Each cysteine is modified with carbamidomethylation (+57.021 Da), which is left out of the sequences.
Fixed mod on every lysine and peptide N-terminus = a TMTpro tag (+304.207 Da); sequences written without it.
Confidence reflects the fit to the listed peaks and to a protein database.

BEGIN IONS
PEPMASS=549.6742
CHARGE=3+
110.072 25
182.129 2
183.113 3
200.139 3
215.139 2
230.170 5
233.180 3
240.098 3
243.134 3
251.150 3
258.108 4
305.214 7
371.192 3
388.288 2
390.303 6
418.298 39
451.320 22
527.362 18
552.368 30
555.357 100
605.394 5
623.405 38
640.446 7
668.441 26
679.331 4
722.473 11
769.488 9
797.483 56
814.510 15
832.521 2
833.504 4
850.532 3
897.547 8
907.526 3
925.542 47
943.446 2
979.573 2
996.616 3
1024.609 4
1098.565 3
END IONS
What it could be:
* LHLEQVATK: 99%
Mods: only the fixed ones; Calculated mass: 1646.0012 Da; Precursor mass error: -0.3 ppm; Backbone bonds with an ion: 8 of 8; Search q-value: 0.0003; Protein's organism: Python bivittatus; Observed mass: 1646.001 Da; Residues whose order the peaks leave open: none
What each peak is: {"555.36": "b2", "797.48": "b4", "925.54": "b5", "418.30": "b1", "623.41": "y3", "552.37": "y2", "668.44": "b3", "110.07": "immonium H", "451.32": "y1", "527.36": "a2", "722.47": "y4", "769.49": "a4", "897.55": "a5", "305.21": "intact tag", "640.45": "a3", "390.30": "a1", "605.39": "y3-H2O", "258.11": "internal EQ", "833.50": "y5-NH3", "1024.61": "b6", "240.10": "internal EQ-H2O", "371.19": "internal LEQ", "243.13": "internal LE", "251.15": "internal HL", "850.53": "y5", "996.62": "a6", "907.53": "b5-H2O", "832.52": "y5-H2O", "215.14": "internal LE-CO", "979.57": "y6"}

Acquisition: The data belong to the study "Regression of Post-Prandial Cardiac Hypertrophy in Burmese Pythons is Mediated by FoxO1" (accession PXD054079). Sample from Python bivittatus. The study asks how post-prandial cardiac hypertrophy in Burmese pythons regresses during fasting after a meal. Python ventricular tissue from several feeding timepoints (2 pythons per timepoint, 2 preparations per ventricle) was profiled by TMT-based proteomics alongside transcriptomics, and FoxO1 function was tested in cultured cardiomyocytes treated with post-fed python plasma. The sample: material: heart ventricle tissue; mixed: pooled feeding timepoints (TMT multiplex). Protein cleavage by trypsin. Instrument of acquisition: Q Exactive HF-X. Peaks come from MaxQuant's processed lists, in which most multiply charged fragments are given as 1+.